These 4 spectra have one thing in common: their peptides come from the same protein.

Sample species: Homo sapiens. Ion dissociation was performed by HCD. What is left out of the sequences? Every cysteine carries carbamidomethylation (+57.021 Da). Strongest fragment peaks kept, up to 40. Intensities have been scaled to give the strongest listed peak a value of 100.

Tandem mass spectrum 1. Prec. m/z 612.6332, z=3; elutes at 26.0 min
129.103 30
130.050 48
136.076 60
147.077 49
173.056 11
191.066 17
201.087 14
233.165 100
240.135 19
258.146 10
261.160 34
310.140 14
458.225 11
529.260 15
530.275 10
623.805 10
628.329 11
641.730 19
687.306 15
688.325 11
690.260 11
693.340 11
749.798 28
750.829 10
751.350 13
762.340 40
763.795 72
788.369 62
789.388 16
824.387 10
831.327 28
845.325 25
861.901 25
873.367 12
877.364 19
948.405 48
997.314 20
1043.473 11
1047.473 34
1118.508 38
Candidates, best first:
- LFAEEKAVADTRDQADG, 0.99
Peak identities:
173.06	y2-H2O
191.07	y2
201.09	internal AE
233.17	a2
240.14	internal EK-H2O
258.15	internal EK
261.16	b2
458.23	internal AEEK
529.26	b10-NH3^2+
623.81	y12^2+
688.33	y13^2+
762.34	y7
788.37	y15^2+
861.90	y16^2+
877.36	y8
948.41	y9
1047.47	y10
1118.51	y11

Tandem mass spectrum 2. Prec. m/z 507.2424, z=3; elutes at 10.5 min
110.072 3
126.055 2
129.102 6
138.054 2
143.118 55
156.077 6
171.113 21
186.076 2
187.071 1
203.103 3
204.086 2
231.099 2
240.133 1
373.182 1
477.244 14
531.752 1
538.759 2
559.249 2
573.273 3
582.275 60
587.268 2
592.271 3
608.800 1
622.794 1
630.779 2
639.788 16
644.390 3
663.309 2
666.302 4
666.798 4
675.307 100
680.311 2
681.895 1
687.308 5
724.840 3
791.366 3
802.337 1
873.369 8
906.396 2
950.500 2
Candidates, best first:
- AVADTRDQADGSRAS, 0.99
Peak identities:
143.12	a2
171.11	b2
187.07	internal AD
373.18	internal DTR
477.24	y5
531.75	y10^2+
573.27	y11-H2O^2+
582.28	y11^2+
592.27	y6
630.78	y12-H2O^2+
639.79	y12^2+
663.31	y7
666.30	y13-H2O^2+
666.80	y13-NH3^2+
675.31	y13^2+
724.84	y14^2+
791.37	y8
906.40	y9

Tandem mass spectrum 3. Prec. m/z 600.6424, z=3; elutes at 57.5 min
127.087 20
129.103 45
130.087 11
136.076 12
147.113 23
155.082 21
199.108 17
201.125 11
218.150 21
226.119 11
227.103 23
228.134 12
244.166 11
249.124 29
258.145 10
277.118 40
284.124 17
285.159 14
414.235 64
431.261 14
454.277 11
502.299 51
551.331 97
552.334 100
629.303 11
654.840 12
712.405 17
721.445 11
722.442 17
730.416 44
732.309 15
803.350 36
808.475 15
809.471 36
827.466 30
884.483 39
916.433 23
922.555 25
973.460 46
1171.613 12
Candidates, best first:
- SVTFHCALGPEVANVAK, 0.99
Peak identities:
127.09	internal GP-CO
129.10	y1-H2O
130.09	y1-NH3
147.11	y1
155.08	internal GP
199.11	internal PE-CO
201.13	y2-NH3
218.15	y2
227.10	internal PE
249.12	internal TF
284.12	internal GPE
414.24	y8^2+
431.26	y4
502.30	y5
712.41	y7-H2O
730.42	y7
732.31	b6
803.35	b7
827.47	y8
884.48	y9
916.43	b8
973.46	b9

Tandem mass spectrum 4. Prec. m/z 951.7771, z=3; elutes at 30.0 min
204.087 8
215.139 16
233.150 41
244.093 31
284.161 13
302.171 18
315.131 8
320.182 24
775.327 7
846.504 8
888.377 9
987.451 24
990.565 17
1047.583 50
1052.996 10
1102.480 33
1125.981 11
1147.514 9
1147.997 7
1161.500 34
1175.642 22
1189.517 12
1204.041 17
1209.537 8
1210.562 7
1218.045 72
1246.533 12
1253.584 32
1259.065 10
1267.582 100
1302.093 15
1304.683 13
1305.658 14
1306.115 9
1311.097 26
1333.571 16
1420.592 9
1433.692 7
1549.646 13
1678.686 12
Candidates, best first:
- DQADGSRASVDSGSSEEQGGSSRALVSTL, 0.99
Peak identities:
215.14	y2-H2O
233.15	y2
244.09	b2
302.17	y3-H2O
315.13	b3
320.18	y3
775.33	b16^2+
846.50	y8
888.38	b9
987.45	b10
990.57	y10
1047.58	y11
1102.48	b11
1125.98	b23^2+
1161.50	b24^2+
1175.64	y12
1189.52	b12
1209.54	b25-NH3^2+
1218.05	b25^2+
1246.53	b13
1259.07	b26-NH3^2+
1267.58	b26^2+
1302.09	b27-H2O^2+
1304.68	y13
1311.10	b27^2+
1333.57	b14
1420.59	b15
1549.65	b16
1678.69	b17

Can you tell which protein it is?
Polymeric immunoglobulin receptor (PIGR, P01833).

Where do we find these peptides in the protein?
SVTFHCALGPEVANVAK (252-268), LFAEEKAVADTRDQADG (604-620), AVADTRDQADGSRAS (610-624), DQADGSRASVDSGSSEEQGGSSRALVSTL (616-644).

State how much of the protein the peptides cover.
8% of the protein: 58 of 764 residues.